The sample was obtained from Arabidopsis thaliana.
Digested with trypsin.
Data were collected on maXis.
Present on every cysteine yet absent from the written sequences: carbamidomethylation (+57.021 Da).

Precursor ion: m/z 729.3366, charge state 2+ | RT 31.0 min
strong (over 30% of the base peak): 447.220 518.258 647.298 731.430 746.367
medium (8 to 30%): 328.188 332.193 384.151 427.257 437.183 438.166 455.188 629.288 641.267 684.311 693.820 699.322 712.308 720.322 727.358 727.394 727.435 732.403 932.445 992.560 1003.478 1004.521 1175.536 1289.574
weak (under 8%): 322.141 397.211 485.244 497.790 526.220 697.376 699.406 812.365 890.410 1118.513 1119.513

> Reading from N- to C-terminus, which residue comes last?
K (lysine).

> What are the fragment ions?
| m/z | ion |
|---|---|
| 332.19 | y(3)+ |
| 384.15 | int PNGD |
| 437.18 | b(5)-H2O+ |
| 438.17 | b(5)-NH3+ |
| 447.22 | y(4)+ |
| 455.19 | b(5)+ |
| 518.26 | y(5)+ |
| 526.22 | b(6)+ |
| 629.29 | y(6)-H2O+ |
| 641.27 | int PNGDAW |
| 647.30 | y(6)+ |
| 684.31 | a(7)+ |
| 693.82 | y(13)++ |
| 712.31 | b(7)+ |
| 720.32 | precursor-H2O++ |
| 746.37 | y(7)+ |
| 932.45 | y(8)+ |
| 1003.48 | y(9)+ |
| 1118.51 | y(10)+ |
| 1119.51 | y(10)+ isotope |
| 1175.54 | y(11)+ |
| 1289.57 | y(12)+ |

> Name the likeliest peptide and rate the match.
APNGDAWVEAN[Deamidated]GQK (0.98)

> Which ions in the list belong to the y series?
y3, y4, y5, y6, y7, y8, y9, y10, y11, y12 and y13.